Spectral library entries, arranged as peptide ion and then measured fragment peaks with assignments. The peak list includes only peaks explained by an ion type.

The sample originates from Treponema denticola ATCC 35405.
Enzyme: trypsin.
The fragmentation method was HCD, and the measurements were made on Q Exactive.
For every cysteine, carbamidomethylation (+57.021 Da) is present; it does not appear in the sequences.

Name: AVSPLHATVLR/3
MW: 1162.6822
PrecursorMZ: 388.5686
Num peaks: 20
143.118 999 a2+
157.097 261 int(SP-CO)
158.092 75 y1-NH3+
171.113 194 b2+
173.129 45 int(TV-CO)
175.119 383 y1+
181.109 67 int(HA-CO)
185.092 197 int(SP)
201.123 46 int(TV)
209.104 179 int(HA)
251.150 97 int(LH)
271.177 96 y2-NH3+
288.203 45 y2+
339.706 68 y6-H2O++
348.711 373 y6++
453.780 45 y8++
488.320 234 y4+
559.357 594 y5+
696.415 441 y6+
809.499 171 y7+
Reliability: very strong, 99%

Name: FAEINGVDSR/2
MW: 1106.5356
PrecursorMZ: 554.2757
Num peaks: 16
120.081 999 F immonium
129.102 364 int(GV-CO)
157.098 92 int(GV)
175.122 115 y1+
191.118 424 a2+
201.088 87 int(AE)
219.113 494 b2+
262.151 598 y2+
348.156 143 b3+
377.179 73 y3+
533.269 133 y5+
630.288 108 y6-NH3+
647.312 317 y6+
760.393 220 y7+
889.436 189 y8+
960.478 90 y9+
Reliability: very strong, 99%

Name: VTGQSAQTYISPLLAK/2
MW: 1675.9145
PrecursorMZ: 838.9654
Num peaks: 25
129.102 302 y1-H2O+
130.086 149 y1-NH3+
136.076 658 Y immonium
147.113 269 y1+
159.077 211 int(TG)
173.129 450 a2+
183.113 271 b2-H2O+
186.088 356 int(GQ)
200.140 832 y2-H2O+
201.124 680 b2+
211.144 281 int(PL)
218.150 370 y2+
240.134 195 b3-H2O+
287.135 460 int(TGQ)
298.177 275 int(ISP)
324.228 255 int(PLL)
331.234 331 y3+
395.265 167 int(PLLA)
411.261 220 int(ISPL)
541.371 999 y5+
628.404 719 y6+
741.489 268 y7+
904.553 266 y8+
1005.600 341 y9+
1291.727 170 y12+
Reliability: very strong, 99%

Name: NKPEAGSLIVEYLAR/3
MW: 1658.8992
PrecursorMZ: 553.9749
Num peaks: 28
136.076 307 Y immonium
158.093 127 y1-NH3+
175.119 438 y1+
199.108 89 int(PE-CO)
201.124 182 int(SL)
209.092 89 int(PE-H2O)
226.119 105 b2-NH3+
227.103 169 int(PE)
229.119 150 int(VE)
246.157 209 y2+
293.113 109 int(EY)
298.141 159 int(PEA)
342.214 110 y3-NH3+
355.161 92 int(PEAG)
359.241 196 y3+
392.181 102 int(VEY)
442.194 120 int(PEAGS)
522.305 697 y4+
633.334 133 y5-H2O+
651.347 823 y5+
666.321 188 b7-H2O+
684.331 257 b7+
750.415 999 y6+
779.405 83 b8-H2O+
780.394 95 b8-NH3+
797.417 319 b8+
863.501 247 y7+
910.500 105 b9+
Reliability: very strong, 98%

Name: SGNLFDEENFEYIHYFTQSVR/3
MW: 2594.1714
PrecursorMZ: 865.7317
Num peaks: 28
120.081 623 F immonium
136.076 372 Y immonium
145.061 324 b2+
172.072 105 int(GN)
175.119 235 y1+
200.140 244 int(NL-CO)
217.082 98 int(DE-CO)
228.134 110 int(NL)
231.111 102 a3+
245.076 223 int(DE)
259.104 999 b3+
262.119 122 int(NF)
263.103 142 int(FD)
277.119 116 int(FE)
301.130 102 int(HY)
344.194 178 y3-NH3+
361.220 93 y3+
372.189 151 b4+
374.121 102 int(DEE)
391.161 156 int(ENF)
519.262 189 b5+
590.327 205 y5+
737.395 408 y6+
900.459 589 y7+
1037.518 806 y8+
1150.603 302 y9+
1313.665 284 y10+
1442.710 197 y11+
Reliability: very strong, 99%